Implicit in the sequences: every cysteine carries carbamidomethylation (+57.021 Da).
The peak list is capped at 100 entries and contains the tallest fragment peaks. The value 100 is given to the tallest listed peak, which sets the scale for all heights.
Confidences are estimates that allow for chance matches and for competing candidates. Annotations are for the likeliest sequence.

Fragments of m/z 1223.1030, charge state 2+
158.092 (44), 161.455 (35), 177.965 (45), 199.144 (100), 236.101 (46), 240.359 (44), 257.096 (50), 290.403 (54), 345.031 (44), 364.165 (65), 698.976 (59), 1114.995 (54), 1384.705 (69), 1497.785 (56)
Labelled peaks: y3 +GCK = 364.165; y12 = 1384.705; y13 +L = 1497.785; b2 +VV = 199.144
Peptide call: VVVDDFDSALNSTQHLINLGCK
Chance of being right: 60%
Alternatives: something else (40%)

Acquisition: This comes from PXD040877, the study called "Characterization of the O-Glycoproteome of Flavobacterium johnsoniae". The sample was taken from Flavobacterium johnsoniae UW101. Conditions of this sample: strain: UW101; extract: SDS-PAGE gel bands, trypsin digest. Peptides were produced with trypsin as the protease. Spectrometer: Orbitrap Fusion Lumos.